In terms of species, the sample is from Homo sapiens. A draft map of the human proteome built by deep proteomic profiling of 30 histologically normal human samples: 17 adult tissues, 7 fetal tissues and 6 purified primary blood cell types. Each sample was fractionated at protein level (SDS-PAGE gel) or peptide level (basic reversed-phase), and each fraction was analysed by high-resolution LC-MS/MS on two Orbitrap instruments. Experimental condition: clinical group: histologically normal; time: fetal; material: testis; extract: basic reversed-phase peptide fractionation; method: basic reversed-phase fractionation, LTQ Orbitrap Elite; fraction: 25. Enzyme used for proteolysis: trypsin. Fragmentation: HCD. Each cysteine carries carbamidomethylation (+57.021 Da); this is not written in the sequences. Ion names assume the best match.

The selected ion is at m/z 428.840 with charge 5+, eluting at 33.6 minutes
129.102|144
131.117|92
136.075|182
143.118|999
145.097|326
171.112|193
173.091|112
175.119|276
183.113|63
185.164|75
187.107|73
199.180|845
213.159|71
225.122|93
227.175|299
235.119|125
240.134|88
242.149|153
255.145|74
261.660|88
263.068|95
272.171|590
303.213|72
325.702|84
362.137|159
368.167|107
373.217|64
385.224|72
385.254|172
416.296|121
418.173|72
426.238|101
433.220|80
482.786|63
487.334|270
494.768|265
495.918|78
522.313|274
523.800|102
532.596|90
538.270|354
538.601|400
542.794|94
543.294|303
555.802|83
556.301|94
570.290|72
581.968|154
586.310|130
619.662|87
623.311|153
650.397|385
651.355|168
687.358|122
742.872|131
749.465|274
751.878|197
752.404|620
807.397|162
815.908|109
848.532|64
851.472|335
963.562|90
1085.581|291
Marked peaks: y1 (175.12), y2 (272.17), y3 (385.25), y4 (522.31), y4++ (261.66), y5 (651.36), y6 (752.40), y7 (851.47), y7++ (426.24), y8++ (494.77), y9 (1085.58), y9++ (543.29), y10++ (623.31), y11++ (687.36), y12++ (751.88), y13++ (815.91), y14+++ (581.97), y15+++ (619.66), b2 (171.11), y2-NH3 (255.15), y12-H2O++ (742.87), y13-NH3++ (807.40), a2 (143.12), int. VL-CO (185.16), int. LL-CO (199.18), int. VL (213.16), int. LL (227.18), int. PH (235.12), int. LQ (242.15), int. EKC (418.17)
Peptide candidates:
1. AVLLLQEKCPHVTEHIPR (near certain)
Calculated monoisotopic mass: 2139.1623 Da | Explained intensity: 62% | Measured neutral mass: 2139.164 Da